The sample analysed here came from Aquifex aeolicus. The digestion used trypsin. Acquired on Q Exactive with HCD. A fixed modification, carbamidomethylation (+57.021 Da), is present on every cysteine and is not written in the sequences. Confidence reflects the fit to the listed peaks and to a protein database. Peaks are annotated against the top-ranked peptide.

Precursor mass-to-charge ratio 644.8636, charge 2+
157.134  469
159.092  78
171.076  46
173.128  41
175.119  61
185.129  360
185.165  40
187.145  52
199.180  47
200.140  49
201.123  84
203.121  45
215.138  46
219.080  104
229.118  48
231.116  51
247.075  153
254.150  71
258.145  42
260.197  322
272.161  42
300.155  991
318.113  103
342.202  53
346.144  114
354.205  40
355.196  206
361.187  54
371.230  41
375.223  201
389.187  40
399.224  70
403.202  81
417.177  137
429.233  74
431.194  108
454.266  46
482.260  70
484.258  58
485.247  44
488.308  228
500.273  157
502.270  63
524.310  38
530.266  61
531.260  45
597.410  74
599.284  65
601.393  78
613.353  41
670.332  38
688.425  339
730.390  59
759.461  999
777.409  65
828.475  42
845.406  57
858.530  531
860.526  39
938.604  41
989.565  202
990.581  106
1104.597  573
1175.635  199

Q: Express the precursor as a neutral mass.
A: 1287.713 Da, which is the difference m/z − 1.00728 multiplied by 2.

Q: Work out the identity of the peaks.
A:
a2 157.13
int. SI-CO 173.13
b2 185.13
int. SI 201.12
int. MV-CO 203.12
int. DM-CO 219.08
int. LD 229.12
int. MV 231.12
int. DM 247.08
int. VAS 258.15
y2 260.20
a3 272.16
b3 300.16
int. ADM 318.11
int. ILD 342.20
int. DMV 346.14
y7-H2O++ 371.23
y3 375.22
int. MVAS 389.19
a4 403.20
int. ADMV 417.18
int. SILD 429.23
b4 431.19
y4 488.31
a5 502.27
b5 530.27
y5 601.39
y6 688.43
y7 759.46
y8 858.53
y9 989.57
y10 1104.60
y11 1175.64

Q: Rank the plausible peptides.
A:
- LADMVASILDIK (almost certain, 99%)

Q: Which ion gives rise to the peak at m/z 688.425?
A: m/z 688.425 = y6; the last 6 residues (SILDIK), charge 1+.